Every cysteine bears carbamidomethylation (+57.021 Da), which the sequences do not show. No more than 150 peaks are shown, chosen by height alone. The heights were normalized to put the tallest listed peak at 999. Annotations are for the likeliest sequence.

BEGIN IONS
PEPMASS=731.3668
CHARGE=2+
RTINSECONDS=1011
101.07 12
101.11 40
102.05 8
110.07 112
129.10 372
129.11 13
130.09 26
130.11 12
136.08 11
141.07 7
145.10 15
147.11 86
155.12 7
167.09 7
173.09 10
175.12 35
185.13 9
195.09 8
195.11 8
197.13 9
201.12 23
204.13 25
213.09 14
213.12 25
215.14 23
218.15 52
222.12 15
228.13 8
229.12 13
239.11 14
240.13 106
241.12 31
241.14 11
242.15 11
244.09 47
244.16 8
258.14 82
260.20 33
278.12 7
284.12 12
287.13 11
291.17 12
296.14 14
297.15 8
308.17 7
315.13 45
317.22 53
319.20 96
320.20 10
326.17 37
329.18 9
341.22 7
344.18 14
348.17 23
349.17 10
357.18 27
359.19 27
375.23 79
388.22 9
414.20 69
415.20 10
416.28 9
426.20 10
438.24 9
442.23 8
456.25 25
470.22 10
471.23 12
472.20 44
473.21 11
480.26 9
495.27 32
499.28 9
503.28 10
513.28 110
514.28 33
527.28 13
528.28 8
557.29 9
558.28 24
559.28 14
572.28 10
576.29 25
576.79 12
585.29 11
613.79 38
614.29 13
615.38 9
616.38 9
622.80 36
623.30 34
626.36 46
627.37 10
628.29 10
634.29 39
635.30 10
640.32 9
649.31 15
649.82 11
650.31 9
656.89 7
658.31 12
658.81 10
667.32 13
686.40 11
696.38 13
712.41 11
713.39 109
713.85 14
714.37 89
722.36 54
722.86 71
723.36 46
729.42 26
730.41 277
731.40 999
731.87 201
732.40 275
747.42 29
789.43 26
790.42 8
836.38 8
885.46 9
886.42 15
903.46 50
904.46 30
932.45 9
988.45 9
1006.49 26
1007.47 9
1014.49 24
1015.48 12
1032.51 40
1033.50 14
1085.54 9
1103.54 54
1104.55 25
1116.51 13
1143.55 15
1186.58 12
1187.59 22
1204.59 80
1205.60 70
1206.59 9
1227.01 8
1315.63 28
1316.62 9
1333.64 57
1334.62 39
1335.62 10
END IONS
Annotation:
| m/z | ion |
|---|---|
| 147.11 | y1 +K |
| 218.15 | y2 +A |
| 319.20 | y3 +T |
| 456.25 | y4 +H |
| 513.28 | y5 +G |
| 626.36 | y6 +L |
| 789.43 | y7 +Y |
| 1032.51 | y9 +EN |
| 1103.54 | y10 +A |
| 1204.59 | y11 +T |
| 1333.64 | y12 +E |
| 667.32 | y12++ |
| 258.14 | b2 +KE |
| 359.19 | b3 +T |
| 836.38 | b7 |
| 1006.49 | b9 +LG |
| 1143.55 | b10 +H |
| 572.28 | b10++ |
| 622.80 | b11++ +T |
| 1315.63 | b12 +A |
| 129.10 | y1-H2O |
| 130.09 | y1-NH3 |
| 201.12 | y2-NH3 |
| 438.24 | y4-H2O |
| 495.27 | y5-H2O |
| 885.46 | y8-H2O |
| 1014.49 | y9-H2O |
| 1085.54 | y10-H2O |
| 1186.58 | y11-H2O |
| 240.13 | b2-H2O |
| 241.12 | b2-NH3 |
| 613.79 | b11-H2O++ |
| 649.31 | b12-H2O++ |
| 101.11 | a1 |
| 722.36 | parent-H2O++ |
| 722.86 | parent-NH3++ |
| 145.10 | TA-CO internal |
| 167.09 | GH-CO internal |
| 173.09 | TA internal |
| 195.09 | GH internal |
| 239.11 | HT internal |
| 244.09 | EN internal |
| 278.12 | GHT-H2O internal |
| 296.14 | GHT internal |
| 308.17 | LGH internal |
| 315.13 | AEN internal |
| 102.05 | E immonium |
| 110.07 | H immonium |
| 136.08 | Y immonium |
| 130.11 | y1-H2O M+1 |
| 241.14 | b2-H2O M+1 |
| 320.20 | y3 M+1 |
| 514.28 | y5 M+1 |
| 614.29 | b11-H2O++ M+1 |
| 623.30 | b11++ M+1 |
| 627.37 | y6 M+1 |
| 723.36 | parent-NH3++ M+1 |
| 790.42 | y7 M+1 |
| 1104.55 | y10 M+1 |
| 1205.60 | y11 M+1 |
| 1206.59 | y11 M+2 |
Candidate: KETAENYLGHTAK (very high)
Modified residues: none
Elemental formula: C63H100N18O22
Calculated monoisotopic mass: 1460.7260 Da
Precursor error: -4.7 ppm
Share of listed intensity explained: 41%
Protein match: Stress-70 protein, mitochondrial (HSPA9, P38646)
Position in protein: 175-187
Taxon: Homo sapiens
Observed mass: 1460.719 Da
Residues whose order the peaks leave open: E5-N6

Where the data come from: The sample derives from Homo sapiens. Sample details: run type: fraction series; strain: MHCC97H; material: cells; health: hepatocellular carcinoma; method: Q Exactive, data-dependent LC-MS/MS. Fragmentation = HCD.